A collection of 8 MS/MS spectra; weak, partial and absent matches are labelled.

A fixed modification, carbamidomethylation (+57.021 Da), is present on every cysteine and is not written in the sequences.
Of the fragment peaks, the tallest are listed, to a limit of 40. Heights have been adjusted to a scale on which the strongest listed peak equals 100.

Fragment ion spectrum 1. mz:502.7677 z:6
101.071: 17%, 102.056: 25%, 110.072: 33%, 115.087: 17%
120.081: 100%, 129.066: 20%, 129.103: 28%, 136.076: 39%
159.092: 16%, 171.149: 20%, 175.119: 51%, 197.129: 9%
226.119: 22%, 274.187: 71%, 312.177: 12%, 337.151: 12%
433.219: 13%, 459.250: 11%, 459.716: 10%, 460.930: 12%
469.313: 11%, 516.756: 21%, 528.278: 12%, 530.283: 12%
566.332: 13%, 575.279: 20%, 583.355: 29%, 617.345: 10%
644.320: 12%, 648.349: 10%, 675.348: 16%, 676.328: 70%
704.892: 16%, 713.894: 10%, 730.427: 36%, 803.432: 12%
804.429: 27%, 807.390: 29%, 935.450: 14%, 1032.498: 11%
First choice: no confident match

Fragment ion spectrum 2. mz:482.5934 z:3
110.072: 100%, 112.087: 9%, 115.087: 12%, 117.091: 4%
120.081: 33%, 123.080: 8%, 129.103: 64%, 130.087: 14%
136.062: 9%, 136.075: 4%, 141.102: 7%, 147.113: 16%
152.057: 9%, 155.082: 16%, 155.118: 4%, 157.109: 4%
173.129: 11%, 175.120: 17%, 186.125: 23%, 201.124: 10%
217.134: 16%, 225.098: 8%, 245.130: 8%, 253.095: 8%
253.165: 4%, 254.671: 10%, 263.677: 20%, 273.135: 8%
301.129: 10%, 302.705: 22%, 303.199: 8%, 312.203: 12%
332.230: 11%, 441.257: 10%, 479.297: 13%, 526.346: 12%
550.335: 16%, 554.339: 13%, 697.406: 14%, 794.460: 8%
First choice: KKLLEADPSMDAK - 30%
Explained peaks: {"b2++": 129.103, "y1+": 147.113, "y1-NH3+": 130.087, "y2-NH3+": 201.124}

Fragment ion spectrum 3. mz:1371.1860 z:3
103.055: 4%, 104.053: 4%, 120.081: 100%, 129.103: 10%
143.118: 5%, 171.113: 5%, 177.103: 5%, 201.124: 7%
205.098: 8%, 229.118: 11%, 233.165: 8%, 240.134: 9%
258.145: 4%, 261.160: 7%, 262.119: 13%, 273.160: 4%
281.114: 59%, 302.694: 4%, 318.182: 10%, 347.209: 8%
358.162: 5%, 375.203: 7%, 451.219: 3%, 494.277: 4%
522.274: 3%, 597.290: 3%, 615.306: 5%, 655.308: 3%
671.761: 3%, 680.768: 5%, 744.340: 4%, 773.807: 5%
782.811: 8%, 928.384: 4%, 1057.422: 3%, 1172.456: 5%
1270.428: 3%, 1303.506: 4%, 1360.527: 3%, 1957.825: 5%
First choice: not identified

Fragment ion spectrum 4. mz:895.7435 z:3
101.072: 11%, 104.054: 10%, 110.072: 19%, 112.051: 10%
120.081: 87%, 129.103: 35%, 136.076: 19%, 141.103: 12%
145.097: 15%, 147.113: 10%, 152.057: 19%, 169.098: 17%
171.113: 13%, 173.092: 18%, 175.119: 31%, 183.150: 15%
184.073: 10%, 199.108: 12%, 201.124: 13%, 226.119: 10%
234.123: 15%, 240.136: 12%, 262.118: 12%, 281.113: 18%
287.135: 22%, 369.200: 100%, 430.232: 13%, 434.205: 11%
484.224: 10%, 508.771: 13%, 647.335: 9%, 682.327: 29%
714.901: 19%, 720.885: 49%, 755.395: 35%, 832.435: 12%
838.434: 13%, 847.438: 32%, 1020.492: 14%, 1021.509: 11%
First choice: no peptide assigned

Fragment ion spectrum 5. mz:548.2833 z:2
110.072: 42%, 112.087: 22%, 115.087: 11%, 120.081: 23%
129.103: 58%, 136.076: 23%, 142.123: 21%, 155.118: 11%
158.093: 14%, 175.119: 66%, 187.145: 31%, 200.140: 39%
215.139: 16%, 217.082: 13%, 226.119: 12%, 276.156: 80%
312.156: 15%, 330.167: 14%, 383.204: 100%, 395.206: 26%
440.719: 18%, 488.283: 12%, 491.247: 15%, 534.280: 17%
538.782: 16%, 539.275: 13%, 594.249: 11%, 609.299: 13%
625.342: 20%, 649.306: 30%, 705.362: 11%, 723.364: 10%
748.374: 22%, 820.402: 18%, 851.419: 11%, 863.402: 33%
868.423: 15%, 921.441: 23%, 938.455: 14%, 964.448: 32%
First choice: LTDVDRYGR picked at isotope +1 - 90%
PTMs: none | Cleavages seen: 6 of 8 | Residues whose order the peaks leave open: V4-D5, Y7-G8
Explained peaks: {"y6++": 383.204, "y4++": 276.156, "y1+": 175.119, "y7-NH3+": 863.402, "y8-NH3+": 964.448, "a2+": 187.145, "y5-NH3+": 649.306, "y3+": 395.206, "Y immonium": 136.076, "R-NH3 immonium": 112.087, "y6-NH3+": 748.374, "y7++": 440.719, "y4-NH3+": 534.280, "b2+": 215.139, "precursor-H2O++": 538.782, "b3-H2O+": 312.156, "y8++": 491.247, "y1-NH3+": 158.093, "b3+": 330.167, "precursor-NH3++": 539.275, "internal-TD": 217.082}

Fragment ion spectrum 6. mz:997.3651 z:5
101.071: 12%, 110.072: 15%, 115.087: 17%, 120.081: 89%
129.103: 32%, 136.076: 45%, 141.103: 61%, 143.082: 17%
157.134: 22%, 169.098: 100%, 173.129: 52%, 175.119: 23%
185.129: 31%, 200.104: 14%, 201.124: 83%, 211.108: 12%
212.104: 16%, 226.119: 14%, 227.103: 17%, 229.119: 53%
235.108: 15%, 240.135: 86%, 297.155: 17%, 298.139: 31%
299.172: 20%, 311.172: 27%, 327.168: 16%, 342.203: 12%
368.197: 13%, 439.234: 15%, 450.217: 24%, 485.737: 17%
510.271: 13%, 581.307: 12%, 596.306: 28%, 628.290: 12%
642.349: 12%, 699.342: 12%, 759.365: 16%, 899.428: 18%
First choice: no confident match

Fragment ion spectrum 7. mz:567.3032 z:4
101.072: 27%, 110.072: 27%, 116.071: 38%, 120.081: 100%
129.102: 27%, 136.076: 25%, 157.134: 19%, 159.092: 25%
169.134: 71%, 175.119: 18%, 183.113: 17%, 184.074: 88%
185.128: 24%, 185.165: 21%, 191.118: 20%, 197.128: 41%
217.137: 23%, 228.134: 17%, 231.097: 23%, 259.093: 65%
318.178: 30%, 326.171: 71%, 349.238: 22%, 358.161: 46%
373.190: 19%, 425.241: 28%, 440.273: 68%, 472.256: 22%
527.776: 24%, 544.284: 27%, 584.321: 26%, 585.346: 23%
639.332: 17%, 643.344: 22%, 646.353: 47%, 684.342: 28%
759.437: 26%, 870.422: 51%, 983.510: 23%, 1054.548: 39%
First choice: LFPQSKNHFLAIRM(+15.99)DGTFK - 60%
Explained peaks: {"F immonium": 120.081, "y7+": 870.422, "y9+": 1054.548, "b8+++": 318.178, "Q immonium": 101.072, "H immonium": 110.072, "y10++": 584.321, "y9++": 527.776, "y8+": 983.510, "internal-FPQ": 373.190}

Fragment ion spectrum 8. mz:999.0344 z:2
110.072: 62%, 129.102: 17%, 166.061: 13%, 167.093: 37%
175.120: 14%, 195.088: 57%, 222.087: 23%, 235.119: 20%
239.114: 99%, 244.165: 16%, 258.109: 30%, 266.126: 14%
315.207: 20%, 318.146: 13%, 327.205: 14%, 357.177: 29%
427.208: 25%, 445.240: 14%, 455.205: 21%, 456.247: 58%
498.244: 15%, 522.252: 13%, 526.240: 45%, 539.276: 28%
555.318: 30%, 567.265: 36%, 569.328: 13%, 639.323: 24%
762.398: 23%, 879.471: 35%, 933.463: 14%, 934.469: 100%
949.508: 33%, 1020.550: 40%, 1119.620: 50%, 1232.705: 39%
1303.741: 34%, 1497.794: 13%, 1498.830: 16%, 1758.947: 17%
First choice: not identified

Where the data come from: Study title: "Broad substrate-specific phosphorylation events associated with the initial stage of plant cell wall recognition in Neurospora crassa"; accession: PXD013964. The analysed material came from Neurospora crassa. Protein cleavage by trypsin. Recorded on Q Exactive.